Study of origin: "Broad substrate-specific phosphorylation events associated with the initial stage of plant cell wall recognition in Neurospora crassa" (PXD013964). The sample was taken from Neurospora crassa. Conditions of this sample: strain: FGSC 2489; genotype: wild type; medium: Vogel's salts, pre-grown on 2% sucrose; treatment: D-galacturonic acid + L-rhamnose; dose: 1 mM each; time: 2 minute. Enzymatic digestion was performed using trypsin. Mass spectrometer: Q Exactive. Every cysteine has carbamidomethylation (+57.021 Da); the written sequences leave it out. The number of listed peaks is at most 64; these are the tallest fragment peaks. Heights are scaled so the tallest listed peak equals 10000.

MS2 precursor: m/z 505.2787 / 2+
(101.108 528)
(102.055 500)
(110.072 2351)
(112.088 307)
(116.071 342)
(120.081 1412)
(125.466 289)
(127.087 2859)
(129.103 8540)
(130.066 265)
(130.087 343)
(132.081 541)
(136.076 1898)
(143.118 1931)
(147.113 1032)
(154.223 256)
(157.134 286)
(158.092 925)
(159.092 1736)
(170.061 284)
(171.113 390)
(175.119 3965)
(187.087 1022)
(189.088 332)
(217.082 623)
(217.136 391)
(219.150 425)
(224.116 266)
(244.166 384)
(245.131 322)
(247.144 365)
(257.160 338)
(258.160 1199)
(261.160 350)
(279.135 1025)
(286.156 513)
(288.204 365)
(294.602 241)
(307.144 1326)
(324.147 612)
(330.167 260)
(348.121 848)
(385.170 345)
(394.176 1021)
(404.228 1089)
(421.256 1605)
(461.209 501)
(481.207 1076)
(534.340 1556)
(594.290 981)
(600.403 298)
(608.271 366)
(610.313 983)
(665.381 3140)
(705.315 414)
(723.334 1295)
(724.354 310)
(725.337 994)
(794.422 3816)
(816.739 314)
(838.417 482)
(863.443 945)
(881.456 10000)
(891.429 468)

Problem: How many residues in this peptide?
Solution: A total of 8 residues.

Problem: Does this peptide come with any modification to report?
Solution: None to report.

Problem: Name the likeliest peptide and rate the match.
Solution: KSEMLFVR, 0.99

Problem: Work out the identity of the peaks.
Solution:
101.11	a1
102.06	imm. E
112.09	imm. R-NH3
120.08	imm. F
158.09	y1-NH3
175.12	y1
257.16	y2-NH3
348.12	internal SEM
404.23	y3-NH3
421.26	y3
461.21	internal SEML
534.34	y4
665.38	y5
794.42	y6
863.44	y7-H2O
881.46	y7

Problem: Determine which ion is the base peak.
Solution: Assignment for m/z 881.456: y7, i.e. the last 7 residues (SEMLFVR), charge 1+.

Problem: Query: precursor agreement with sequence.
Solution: Expected m/z 505.2786; deviation +0.2 ppm.

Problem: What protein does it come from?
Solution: LSM complex subunit LSM3 (LSM3, Q7S1Q3), residues 77 to 84.